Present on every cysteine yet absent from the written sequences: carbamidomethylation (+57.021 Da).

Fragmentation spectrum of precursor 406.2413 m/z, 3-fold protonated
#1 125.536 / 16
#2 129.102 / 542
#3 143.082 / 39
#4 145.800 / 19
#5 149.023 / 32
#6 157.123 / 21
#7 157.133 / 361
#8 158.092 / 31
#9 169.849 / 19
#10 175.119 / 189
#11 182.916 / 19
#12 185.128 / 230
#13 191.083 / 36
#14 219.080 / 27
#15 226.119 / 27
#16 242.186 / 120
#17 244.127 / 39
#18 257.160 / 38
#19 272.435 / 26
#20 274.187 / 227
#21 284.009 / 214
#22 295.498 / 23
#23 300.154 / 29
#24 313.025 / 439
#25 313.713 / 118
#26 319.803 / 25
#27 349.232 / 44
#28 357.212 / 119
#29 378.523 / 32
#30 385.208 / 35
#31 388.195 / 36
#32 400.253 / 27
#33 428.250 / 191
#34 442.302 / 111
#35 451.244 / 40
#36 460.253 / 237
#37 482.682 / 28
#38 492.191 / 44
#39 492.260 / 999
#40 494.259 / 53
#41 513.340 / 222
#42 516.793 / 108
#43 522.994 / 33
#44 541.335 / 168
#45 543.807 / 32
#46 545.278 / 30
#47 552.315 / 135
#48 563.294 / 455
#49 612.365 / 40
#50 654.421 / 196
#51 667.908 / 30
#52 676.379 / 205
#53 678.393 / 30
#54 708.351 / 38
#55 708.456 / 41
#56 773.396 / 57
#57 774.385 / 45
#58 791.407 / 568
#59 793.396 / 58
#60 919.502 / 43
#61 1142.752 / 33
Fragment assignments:
175.119  y_1 +R
274.187  y_2 +V
492.260  y_4 +SM
563.294  y_5 +A
676.379  y_6 +I
791.407  y_7 +N[Deamidated]
919.502  y_8 +K
460.253  y_8 2+
516.793  y_9 2+ +L
552.315  y_10 2+ +A
185.128  b_2 +LA
541.335  b_5 +LKN[Deamidated]
654.421  b_6 +I
158.092  y_1-NH3
257.160  y_2-NH3
773.396  y_7-H2O
774.385  y_7-NH3
543.807  y_10-NH3 2+
157.133  a_2
513.340  a_5
191.083  int(SM-CO)
219.080  int(SM)
242.186  int(LK)
244.127  int(KN[Deamidated])
300.154  int(N[Deamidated]IA)
357.212  int(LKN[Deamidated])
428.250  int(ALKN[Deamidated])
Match: LALKN[Deamidated]IASMVR
Estimated confidence: very high
Mods: deamidation on N5; Formula: C53H97N15O15S; Precursor mass error: +0.9 ppm; Intensity explained: 68%; Backbone bonds with an ion: 9 of 10; Measured neutral mass: 1215.702 Da; Stretches of unproven order: S8-M9

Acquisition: Sample: Homo sapiens. The protein sample was treated with trypsin for digestion. Method used for fragmentation: HCD.